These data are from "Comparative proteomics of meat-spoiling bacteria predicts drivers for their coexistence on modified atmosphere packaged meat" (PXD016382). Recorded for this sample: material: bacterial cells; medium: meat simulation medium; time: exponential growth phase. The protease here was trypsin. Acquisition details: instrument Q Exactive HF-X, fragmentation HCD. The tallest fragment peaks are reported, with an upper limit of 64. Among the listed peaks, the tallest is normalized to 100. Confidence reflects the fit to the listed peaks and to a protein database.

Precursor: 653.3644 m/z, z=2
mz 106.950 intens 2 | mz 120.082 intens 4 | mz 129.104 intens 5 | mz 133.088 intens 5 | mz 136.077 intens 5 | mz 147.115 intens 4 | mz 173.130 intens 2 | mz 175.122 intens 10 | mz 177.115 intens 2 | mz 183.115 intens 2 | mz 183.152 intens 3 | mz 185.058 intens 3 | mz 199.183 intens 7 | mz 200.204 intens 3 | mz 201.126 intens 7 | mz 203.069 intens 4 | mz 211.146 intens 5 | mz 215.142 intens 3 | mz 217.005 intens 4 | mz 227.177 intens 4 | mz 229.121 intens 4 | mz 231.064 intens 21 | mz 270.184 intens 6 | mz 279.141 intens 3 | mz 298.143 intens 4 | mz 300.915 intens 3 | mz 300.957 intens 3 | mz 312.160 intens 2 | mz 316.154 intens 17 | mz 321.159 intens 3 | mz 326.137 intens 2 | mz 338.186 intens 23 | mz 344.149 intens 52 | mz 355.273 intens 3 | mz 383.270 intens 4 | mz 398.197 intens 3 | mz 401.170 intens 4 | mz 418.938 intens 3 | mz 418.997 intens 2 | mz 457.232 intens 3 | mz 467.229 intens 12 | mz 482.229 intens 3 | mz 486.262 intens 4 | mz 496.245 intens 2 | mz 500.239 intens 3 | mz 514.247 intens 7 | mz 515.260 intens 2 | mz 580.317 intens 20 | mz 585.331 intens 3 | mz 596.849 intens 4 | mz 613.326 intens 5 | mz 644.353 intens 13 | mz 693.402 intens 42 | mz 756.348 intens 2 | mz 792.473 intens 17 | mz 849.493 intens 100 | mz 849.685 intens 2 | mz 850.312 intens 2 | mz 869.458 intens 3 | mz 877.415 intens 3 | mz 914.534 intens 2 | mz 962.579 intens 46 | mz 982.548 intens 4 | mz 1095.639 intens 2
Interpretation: DDILGVILEYR
Confidence: very high, 99%
Modifications: none; Chemical formula: C59H96N14O19; Precursor mass error: +12.7 ppm; Backbone bonds with an ion: 9 of 10; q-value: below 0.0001; Measured neutral mass: 1304.714 Da; Order not shown by the fragments: none
Interpreted peaks: 849.493 -> y7; 344.149 -> b3; 962.579 -> y8; 693.402 -> y5; 338.186 -> y2; 231.064 -> b2; 580.317 -> y4; 792.473 -> y6; 316.154 -> a3; 644.353 -> precursor-H2O²⁺; 467.229 -> y3; 175.122 -> y1; 199.183 -> int IL-CO; 201.126 -> int DI-CO; 270.184 -> int LGV; 136.077 -> imm(Y); 613.326 -> b6; 227.177 -> int IL; 229.121 -> int DI; 203.069 -> a2; 383.270 -> int ILGV; 457.232 -> b4; 585.331 -> a6; 321.159 -> y2-NH3; 326.137 -> b3-H2O; 496.245 -> b5-H2O